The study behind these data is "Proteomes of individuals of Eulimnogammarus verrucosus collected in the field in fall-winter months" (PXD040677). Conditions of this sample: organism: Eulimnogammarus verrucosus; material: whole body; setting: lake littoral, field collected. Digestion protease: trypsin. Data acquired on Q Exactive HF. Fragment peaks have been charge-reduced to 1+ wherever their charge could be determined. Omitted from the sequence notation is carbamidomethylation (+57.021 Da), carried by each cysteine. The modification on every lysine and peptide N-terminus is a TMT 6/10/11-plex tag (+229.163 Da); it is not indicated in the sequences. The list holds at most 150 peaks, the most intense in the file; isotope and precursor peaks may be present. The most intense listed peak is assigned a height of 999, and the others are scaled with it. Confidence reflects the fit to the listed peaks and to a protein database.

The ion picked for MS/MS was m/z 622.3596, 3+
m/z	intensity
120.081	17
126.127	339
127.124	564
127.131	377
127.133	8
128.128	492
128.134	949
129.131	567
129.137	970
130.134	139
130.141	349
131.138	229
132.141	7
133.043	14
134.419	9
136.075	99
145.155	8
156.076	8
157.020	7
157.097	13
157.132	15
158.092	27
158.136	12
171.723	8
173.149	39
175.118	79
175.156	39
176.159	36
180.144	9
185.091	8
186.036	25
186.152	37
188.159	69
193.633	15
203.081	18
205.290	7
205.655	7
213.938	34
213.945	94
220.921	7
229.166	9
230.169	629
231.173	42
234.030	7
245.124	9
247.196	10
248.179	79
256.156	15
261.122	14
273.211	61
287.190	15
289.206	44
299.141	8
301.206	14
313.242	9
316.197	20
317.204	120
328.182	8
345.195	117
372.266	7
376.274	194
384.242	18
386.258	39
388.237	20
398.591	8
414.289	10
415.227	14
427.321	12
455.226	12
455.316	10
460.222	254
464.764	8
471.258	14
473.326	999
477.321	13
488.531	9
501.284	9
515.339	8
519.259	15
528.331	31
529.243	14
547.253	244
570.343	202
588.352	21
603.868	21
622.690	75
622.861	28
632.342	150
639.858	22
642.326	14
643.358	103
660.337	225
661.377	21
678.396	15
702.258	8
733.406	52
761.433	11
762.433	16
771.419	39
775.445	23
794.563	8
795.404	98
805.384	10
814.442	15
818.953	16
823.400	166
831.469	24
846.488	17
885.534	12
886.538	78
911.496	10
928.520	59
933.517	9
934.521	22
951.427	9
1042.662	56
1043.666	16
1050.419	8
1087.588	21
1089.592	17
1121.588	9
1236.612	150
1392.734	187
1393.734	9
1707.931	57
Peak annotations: 126.127 = reporter ion | 127.124 = reporter ion | 127.131 = reporter ion | 127.133 = reporter ion | 128.128 = reporter ion | 128.134 = reporter ion | 129.131 = reporter ion | 129.137 = reporter ion | 130.134 = reporter ion | 130.141 = reporter ion | 131.138 = reporter ion | 132.141 = reporter ion M+1 | 136.075 = immonium Y | 230.169 = cleaved tag | 231.173 = cleaved tag M+1 | 261.122 = int. YP | 317.204 = a1 | 345.195 = b1 | 376.274 = y1 | 455.316 = y2-18 | 460.222 = b2 | 473.326 = y2 | 519.259 = a3 | 529.243 = b3-18 | 547.253 = b3 | 570.343 = y3-18 | 588.352 = y3 | 632.342 = a4 | 642.326 = b4-18 | 660.337 = b4 | 733.406 = int. YPKD | 795.404 = a5 | 805.384 = b5-18 | 823.400 = b5 | 1042.662 = y5 | 1043.666 = y5 M+1 | 1392.734 = b8 | 1393.734 = b8 M+1
Plausible peptides:
1) DDSLYPKDPK - 0.99
Modifications: only the fixed ones
Mass error: +1.0 ppm
Order not shown by the fragments: P6-K7